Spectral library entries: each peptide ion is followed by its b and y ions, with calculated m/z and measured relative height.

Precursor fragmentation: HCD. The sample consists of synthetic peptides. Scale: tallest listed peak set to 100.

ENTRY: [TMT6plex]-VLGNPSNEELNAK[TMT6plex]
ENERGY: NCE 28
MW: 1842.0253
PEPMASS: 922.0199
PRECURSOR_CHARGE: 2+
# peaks
	329.239=51 b1
	376.276=40 y1
	442.323=49 b2
	447.313=24 y2
	499.344=23 b3
	561.356=32 y3
	613.387=100 b4
	615.830=12 y9^2+
	674.440=23 y4
	710.440=8 b5
	757.904=10 y12^2+
	803.482=17 y5
	911.515=12 b7
	1040.557=11 b8
	1169.600=14 b9
	1230.653=81 y9
	1344.696=9 y10
	1514.801=18 y12

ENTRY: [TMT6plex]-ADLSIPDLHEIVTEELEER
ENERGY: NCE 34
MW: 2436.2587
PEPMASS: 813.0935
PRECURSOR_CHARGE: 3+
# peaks
	175.119=18 y1
	301.207=4 b1
	304.162=21 y2
	416.234=23 b2
	529.318=15 b3
	546.288=14 y4
	596.332=49 b9^2+
	616.350=52 b4
	660.854=81 b10^2+
	675.331=12 y5
	692.341=24 y11^2+
	717.396=20 b11^2+
	729.434=78 b5
	748.883=8 y12^2+
	766.930=8 b12^2+
	804.373=11 y6
	854.923=8 y14^2+
	905.421=50 y7
	941.514=100 b7
	946.496=3 b15^2+
	1004.490=70 y8
	1054.598=63 b8
	1117.573=68 y9
	1246.616=64 y10
	1383.675=9 y11
	1708.839=2 y14

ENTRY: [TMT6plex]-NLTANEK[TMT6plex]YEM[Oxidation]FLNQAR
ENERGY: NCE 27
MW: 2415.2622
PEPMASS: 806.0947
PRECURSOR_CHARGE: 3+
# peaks
	175.119=66 y1
	246.156=11 y2
	344.213=66 b1
	374.215=9 y3
	457.297=36 b2
	488.258=13 y4
	558.345=28 b3
	615.366=57 b7^2+
	629.382=25 b4
	696.898=28 b8^2+
	743.425=23 b5
	748.410=40 y6
	761.419=100 b9^2+
	772.908=8 y10^2+
	834.937=15 b10^2+
	872.468=26 b6
	894.451=9 y12^2+
	895.445=13 y7
	908.471=13 b11^2+
	965.013=8 b12^2+
	1022.035=8 b13^2+
	1121.583=9 b15^2+

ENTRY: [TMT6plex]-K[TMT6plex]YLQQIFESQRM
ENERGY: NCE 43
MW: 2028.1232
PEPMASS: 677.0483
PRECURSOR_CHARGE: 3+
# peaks
	150.058=5 y1
	294.218=38 b1^2+
	306.159=7 y2
	375.749=51 b2^2+
	399.184=4 y6^2+
	432.291=51 b3^2+
	434.218=6 y3
	496.321=73 b4^2+
	521.250=33 y4
	560.350=100 b5^2+
	587.428=18 b1
	616.892=23 b6^2+
	650.293=16 y5
	690.426=8 b7^2+
	750.491=7 b2
	754.948=5 b8^2+
	797.361=30 y6
	863.576=7 b3
	910.445=16 y7
	991.634=12 b4
	1038.504=10 y8
	1166.562=9 y9
	1279.646=7 y10
	1442.710=7 y11

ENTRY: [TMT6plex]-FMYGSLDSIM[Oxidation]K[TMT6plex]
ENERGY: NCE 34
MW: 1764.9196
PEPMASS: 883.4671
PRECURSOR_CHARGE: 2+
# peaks
	376.276=60 y1
	377.239=100 b1
	508.279=90 b2
	523.311=20 y2
	671.342=40 b3
	723.427=30 y4
	728.364=20 b4
	815.396=30 b5
	928.480=10 b6
	1043.507=60 b7
	1130.539=20 b8
	1243.623=10 b9

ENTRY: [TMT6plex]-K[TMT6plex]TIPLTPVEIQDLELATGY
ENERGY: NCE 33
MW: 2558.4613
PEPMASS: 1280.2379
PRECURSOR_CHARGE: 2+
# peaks
	182.081=4 y1
	239.103=4 y2
	340.150=8 y3
	411.187=2 y4
	524.271=3 y5
	587.428=11 b1
	653.314=2 y6
	688.476=16 b2
	719.458=68 b9^2+
	776.000=33 b10^2+
	801.560=63 b3
	840.029=26 b11^2+
	897.542=100 b12^2+
	954.085=23 b13^2+
	1011.697=19 b5
	1018.606=49 b14^2+
	1075.148=9 b15^2+
	1110.666=4 b16^2+
	1112.744=51 b6
	1308.865=9 b8
	1437.908=11 b9
	1550.992=5 b10
	1679.051=2 b11

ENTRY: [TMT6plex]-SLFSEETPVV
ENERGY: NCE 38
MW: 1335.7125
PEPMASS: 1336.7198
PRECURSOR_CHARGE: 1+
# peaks
	314.207=13 y3
	317.202=84 b1
	430.286=100 b2
	577.355=74 b3
	664.387=59 b4
	793.429=82 b5
	922.472=98 b6
	1023.520=28 b7

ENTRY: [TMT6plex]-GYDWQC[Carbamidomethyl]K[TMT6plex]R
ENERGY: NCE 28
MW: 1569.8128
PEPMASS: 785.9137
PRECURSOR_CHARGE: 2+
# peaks
	175.119=26 y1
	287.192=11 b1
	450.255=11 b2
	503.776=79 y5^2+
	561.290=5 y6^2+
	565.282=100 b3
	692.407=5 y3
	698.858=16 b7^2+
	751.361=5 b4
	820.466=5 y4
	879.420=11 b5
	1006.545=89 y5
	1121.572=11 y6
	1284.636=5 y7

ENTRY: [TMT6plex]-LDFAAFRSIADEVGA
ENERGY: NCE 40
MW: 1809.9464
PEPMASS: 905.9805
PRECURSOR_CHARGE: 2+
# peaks
	147.076=7 y2
	343.254=23 b1
	458.281=81 b2
	525.800=18 b7^2+
	569.316=7 b8^2+
	605.350=20 b3
	625.858=3 b9^2+
	661.377=6 b10^2+
	676.387=37 b4
	718.890=100 b11^2+
	747.424=53 b5
	783.412=22 b12^2+
	861.457=4 b14^2+
	894.492=17 b6
	917.469=4 y9
	1064.537=4 y10
	1135.574=7 y11
	1206.611=6 y12
	1353.680=28 y13
	1436.774=5 b11
	1468.707=10 y14

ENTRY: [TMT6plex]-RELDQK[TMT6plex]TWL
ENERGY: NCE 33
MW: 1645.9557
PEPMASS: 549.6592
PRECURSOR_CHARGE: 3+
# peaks
	132.102=5 y1
	193.639=2 b1^2+
	258.161=5 b2^2+
	314.703=2 b3^2+
	318.181=6 y2
	372.216=100 b4^2+
	436.245=4 b5^2+
	614.874=11 b6^2+
	665.398=10 b7^2+
	743.425=4 b4
	758.438=3 b8^2+
	776.487=5 y4
	904.545=21 y5

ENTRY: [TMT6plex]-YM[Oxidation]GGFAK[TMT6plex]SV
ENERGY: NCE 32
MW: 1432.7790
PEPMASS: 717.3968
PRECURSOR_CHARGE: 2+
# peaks
	205.118=1 y2
	393.234=100 b1
	540.269=21 b2
	562.376=25 y3
	597.290=5 b3
	615.341=48 b7^2+
	633.413=24 y4
	654.312=5 b4
	658.857=38 b8^2+
	780.482=8 y5
	801.380=8 b5
	837.503=10 y6
	872.417=6 b6
	894.525=32 y7
	1041.560=13 y8